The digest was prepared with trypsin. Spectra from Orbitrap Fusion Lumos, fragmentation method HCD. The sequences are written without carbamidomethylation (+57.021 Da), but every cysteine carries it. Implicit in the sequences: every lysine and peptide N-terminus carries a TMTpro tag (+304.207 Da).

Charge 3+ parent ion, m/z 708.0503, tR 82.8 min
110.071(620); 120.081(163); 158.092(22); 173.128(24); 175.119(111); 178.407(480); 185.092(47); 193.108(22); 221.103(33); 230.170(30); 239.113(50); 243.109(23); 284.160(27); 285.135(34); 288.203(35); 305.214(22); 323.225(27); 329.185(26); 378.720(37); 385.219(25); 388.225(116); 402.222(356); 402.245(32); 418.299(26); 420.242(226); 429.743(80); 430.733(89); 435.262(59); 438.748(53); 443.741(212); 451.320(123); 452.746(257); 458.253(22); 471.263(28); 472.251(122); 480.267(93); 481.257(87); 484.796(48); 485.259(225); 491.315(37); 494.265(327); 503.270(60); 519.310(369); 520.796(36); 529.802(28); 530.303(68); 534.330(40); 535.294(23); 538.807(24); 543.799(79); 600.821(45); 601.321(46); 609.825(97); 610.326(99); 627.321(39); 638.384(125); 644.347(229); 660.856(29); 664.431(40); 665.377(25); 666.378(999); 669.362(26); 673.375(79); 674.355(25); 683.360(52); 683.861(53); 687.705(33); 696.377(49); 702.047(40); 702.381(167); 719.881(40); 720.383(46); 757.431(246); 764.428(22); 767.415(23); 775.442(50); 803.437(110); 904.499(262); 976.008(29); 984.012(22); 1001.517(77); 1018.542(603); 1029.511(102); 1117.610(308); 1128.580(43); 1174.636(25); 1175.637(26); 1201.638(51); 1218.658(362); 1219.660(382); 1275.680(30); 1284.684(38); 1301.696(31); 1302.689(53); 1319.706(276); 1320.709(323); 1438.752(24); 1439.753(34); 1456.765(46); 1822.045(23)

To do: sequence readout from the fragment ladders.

Precursor m/z 708.0503, charge 3+, neutral mass 2121.129 Da.

In the y series, reading runs from the C-terminus and begins at water plus a proton (19.018):
y1 175.119: +156.101 = R
y2 288.203: +113.084 = L/I
y3 402.245: +114.042 = N
y4 530.303: +128.058 = Q
y5 644.347: +114.044 = N
y6 757.431: +113.084 = L/I
y8 1018.542: +261.111 = a gap consistent with F + N
y9 1117.610: +99.068 = V
y11 1319.706: +202.096 = a gap consistent with A + M, or T + T
y12 1456.765: +137.059 = H
Gap from the last y ion to MH+: 665.37 = an unread stretch

b series (read from the N-terminus; start 1.007, a proton):
b1 420.242: +419.235 = D with the terminal +304.21
b2 519.310: +99.068 = V
b3 666.378: +147.068 = F
b4 803.437: +137.059 = H

From these steps alone: DVFH[202.096 Da]V[261.111 Da]LNQNLR. Any L could be I.

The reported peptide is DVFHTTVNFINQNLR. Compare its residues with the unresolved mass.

Gap 202.096 -> TT (202.095)
Gap 261.111 -> NF (261.111)
The whole peptide comes to 2121.129 Da, against 2121.129 measured.

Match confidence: 99%
Peaks accounted for: 666.38 b3, 110.07 H immonium, 1018.54 y8, 519.31 b2, 402.22 b4++, 494.27 b6-H2O++, 1320.71 y11 iso1, 1117.61 y9, 1319.71 y11, 452.75 b5++, 757.43 y6, 644.35 y5, 420.24 b1, 443.74 b5-H2O++, 702.38 parent-NH3+++, 120.08 F immonium, 638.38 a3, 175.12 y1, 803.44 b4, 610.33 b8++ iso1, 609.83 b8++, 543.80 b7-H2O++, 1001.52 y8-NH3, 530.30 y4, 503.27 b6++, 683.86 b9++ iso1, 1302.69 y11-NH3, 683.36 b9++, 239.11 HT internal, 775.44 a4, 1456.77 y12, 601.32 b8-H2O++ iso1, 720.38 y12-H2O++ iso1, 600.82 b8-H2O++, 719.88 y12-H2O++, 702.05 parent-H2O+++, 627.32 y5-NH3, 491.32 a2, 288.20 y2, 1439.75 y12-H2O iso1, 285.14 FH internal, 221.10 HT-H2O internal, 402.25 y3, 1301.70 y11-H2O, 385.22 y3-NH3, 674.36 b9-H2O++, 1438.75 y12-H2O, 243.11 NQ internal, 305.21 intact tag, 158.09 y1-NH3